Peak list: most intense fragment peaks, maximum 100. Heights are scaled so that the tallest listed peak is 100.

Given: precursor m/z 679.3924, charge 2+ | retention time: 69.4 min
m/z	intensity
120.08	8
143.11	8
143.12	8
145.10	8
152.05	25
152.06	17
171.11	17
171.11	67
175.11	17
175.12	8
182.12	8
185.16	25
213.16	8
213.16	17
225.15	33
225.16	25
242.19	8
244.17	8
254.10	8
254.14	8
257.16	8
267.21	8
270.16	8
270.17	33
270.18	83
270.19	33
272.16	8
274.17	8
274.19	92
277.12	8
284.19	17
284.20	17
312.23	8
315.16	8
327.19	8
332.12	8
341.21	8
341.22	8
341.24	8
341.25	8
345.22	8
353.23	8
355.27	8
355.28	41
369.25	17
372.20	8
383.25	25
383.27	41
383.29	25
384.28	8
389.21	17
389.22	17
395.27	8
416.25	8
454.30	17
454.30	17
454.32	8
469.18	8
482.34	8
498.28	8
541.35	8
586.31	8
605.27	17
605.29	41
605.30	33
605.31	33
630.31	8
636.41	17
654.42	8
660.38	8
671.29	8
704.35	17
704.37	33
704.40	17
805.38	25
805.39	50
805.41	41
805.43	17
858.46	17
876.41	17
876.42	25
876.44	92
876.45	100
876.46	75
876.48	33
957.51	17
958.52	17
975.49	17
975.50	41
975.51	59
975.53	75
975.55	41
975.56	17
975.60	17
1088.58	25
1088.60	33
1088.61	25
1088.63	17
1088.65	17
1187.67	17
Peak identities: {"175.12": "y1+", "274.19": "y2+", "605.29": "y5+", "704.35": "y6+", "805.41": "y7+", "876.44": "y8+", "975.51": "y9+", "1088.60": "y10+", "1187.67": "y11+", "171.11": "b2+", "270.18": "b3+", "383.27": "b4+", "482.34": "b5+", "654.42": "b7+", "257.16": "y2-NH3+", "957.51": "y9-H2O+", "636.41": "b7-H2O+", "143.12": "a2+", "242.19": "a3+", "355.27": "a4+", "312.23": "int. VIV", "958.52": "y9-H2O+ iso1"}
Match: VAVIVATVTDDVR, probability 99%
Chemical formula: C59H104N16O20; Calculated mass: 1356.7613 Da; Mass error: +6.6 ppm; Matched intensity: 32%; Bond coverage: 9 of 12; Protein match: Large ribosomal subunit protein uL15/eL18 domain-containing protein (CHLRE_12g512600v5, A8IKZ2); Position in protein: 78-90; Organism: Chlamydomonas reinhardtii

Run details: The sample was prepared from Chlamydomonas reinhardtii. The digesting enzyme was trypsin. MS used: TripleTOF 5600.